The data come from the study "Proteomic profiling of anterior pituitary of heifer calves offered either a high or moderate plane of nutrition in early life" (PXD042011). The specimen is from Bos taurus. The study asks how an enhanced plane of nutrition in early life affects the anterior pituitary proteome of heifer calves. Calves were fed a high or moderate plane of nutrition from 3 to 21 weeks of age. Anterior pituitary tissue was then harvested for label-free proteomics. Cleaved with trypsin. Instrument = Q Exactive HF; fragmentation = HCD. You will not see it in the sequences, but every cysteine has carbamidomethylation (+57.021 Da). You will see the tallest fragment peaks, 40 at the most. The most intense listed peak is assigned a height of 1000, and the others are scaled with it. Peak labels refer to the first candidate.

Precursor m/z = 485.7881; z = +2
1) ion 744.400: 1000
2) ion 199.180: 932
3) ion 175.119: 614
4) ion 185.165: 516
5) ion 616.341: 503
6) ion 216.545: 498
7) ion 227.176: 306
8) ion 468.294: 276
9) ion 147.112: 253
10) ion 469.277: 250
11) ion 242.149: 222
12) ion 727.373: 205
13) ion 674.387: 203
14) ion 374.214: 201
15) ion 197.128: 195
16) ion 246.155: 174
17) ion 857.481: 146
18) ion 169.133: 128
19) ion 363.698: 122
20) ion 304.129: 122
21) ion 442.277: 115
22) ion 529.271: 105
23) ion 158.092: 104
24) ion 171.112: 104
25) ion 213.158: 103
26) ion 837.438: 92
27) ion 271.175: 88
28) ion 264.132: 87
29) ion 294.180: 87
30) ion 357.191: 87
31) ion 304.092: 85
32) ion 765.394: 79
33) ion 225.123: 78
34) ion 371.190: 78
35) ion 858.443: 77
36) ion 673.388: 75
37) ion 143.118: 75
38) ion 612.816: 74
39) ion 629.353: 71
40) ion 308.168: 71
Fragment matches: 158.092 = y1-NH3, 175.119 = y1, 199.180 = a2, 227.176 = b2, 242.149 = internal LQ, 246.155 = y2, 357.191 = y3-NH3, 363.698 = y6-H2O++, 371.190 = internal LQE, 374.214 = y3, 616.341 = y5, 727.373 = y6-NH3, 744.400 = y6, 857.481 = y7
Assignment: LLQEIQAR
Reliability: confident
Bonds covered: 6 of 7 | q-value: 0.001 | From protein: Laminin subunit alpha-5 (LAMA5, A0A3Q1MA79) | Location: 2313-2320 | Neutral mass: 969.562 Da | Residues whose order the peaks leave open: E4-I5